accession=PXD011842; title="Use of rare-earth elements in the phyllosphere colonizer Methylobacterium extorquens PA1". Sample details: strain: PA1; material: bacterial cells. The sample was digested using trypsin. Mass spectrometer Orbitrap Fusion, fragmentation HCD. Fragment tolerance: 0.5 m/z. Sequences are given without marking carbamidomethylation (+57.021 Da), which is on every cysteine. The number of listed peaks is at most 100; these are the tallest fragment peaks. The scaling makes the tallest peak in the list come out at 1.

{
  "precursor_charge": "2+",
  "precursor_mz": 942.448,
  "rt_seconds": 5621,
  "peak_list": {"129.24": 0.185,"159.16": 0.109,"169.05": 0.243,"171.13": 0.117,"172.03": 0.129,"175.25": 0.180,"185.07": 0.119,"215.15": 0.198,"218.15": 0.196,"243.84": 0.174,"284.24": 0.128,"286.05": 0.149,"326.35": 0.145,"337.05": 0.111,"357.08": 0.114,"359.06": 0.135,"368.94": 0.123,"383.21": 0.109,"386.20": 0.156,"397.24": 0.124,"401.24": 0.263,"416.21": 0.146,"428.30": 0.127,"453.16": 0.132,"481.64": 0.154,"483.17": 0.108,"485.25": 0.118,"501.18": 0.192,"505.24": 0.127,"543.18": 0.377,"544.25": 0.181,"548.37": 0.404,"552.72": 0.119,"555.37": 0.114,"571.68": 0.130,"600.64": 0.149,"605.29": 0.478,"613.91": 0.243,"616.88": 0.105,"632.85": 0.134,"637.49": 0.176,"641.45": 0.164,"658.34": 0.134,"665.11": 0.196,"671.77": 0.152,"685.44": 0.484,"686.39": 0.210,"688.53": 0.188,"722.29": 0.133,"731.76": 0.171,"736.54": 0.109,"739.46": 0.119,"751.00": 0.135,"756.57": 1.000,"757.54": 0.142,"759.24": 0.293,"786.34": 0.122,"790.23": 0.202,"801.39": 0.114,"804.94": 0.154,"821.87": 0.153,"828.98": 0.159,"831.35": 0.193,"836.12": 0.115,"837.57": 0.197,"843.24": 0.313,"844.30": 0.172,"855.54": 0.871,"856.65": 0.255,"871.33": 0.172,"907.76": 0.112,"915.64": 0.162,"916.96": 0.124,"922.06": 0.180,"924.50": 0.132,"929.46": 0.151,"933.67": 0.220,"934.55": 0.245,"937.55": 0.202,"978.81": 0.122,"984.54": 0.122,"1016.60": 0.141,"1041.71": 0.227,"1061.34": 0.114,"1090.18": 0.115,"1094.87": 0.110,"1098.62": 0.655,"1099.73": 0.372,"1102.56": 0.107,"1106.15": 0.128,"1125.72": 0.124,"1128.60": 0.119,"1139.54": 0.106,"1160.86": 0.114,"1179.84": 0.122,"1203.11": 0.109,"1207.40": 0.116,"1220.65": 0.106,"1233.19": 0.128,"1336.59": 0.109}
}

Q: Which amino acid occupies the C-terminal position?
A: Arginine, R.

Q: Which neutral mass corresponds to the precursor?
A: M = (m/z − 1.00728) × 2 = 1882.881 Da.

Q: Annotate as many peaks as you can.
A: 159.16: imm. W, 175.25: y1, 215.15: a2, 386.20: a4, 401.24: y3, 543.18: b5, 544.25: b5 iso1, 548.37: y4, 613.91: y10(2+), 658.34: b6, 685.44: y5, 686.39: y5 iso1, 739.46: y6-17, 756.57: y6, 757.54: y6 iso1, 786.34: b7, 837.57: y7-18, 843.24: b8, 844.30: b8 iso1, 855.54: y7, 856.65: y7 iso1, 933.67: precursor-18(2+), 1041.71: y8, 1098.62: y9, 1099.73: y9 iso1, 1336.59: b12

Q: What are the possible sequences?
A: (pyro)-QMGNEDQGWVAHFLIR - near certain, 99%

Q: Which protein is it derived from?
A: CDP-paratose 2-epimerase (BK022_22400, A0A1S1NW95), residues 211 to 226 (not unique: other genes encoding it, 2).

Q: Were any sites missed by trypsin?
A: Zero.